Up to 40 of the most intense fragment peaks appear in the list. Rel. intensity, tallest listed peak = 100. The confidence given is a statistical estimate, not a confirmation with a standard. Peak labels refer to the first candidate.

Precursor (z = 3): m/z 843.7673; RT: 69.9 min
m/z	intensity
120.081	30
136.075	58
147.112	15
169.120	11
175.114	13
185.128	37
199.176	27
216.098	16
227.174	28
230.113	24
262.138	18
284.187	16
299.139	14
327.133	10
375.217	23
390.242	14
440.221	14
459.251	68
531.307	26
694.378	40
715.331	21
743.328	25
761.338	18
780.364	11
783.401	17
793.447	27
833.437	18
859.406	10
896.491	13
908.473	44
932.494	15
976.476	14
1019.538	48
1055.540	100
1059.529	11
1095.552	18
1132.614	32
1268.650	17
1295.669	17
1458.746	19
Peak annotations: 147.112 is y1 +K; 262.138 is y2 +D; 375.217 is y3 +I; 531.307 is y5 +GV; 694.378 is y6 +Y; 793.447 is y7 +V; 908.473 is y8 +D; 1055.540 is y9 +F; 1268.650 is y11 +NV; 185.128 is b2 +LA; 896.491 is b9; 1059.529 is b10 +Y; 216.098 is int TN; 120.081 is immonium F; 136.075 is immonium Y
Interpretation: LAVTNPVSNYTTNVFDVYGVIDK
Confidence: 0.99
Molecular formula: C115H177N27O37; Theoretical neutral mass: 2528.2799 Da; Mass error: +0.1 ppm; Backbone bonds with an ion: 12 of 22; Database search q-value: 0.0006

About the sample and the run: The protease here was trypsin.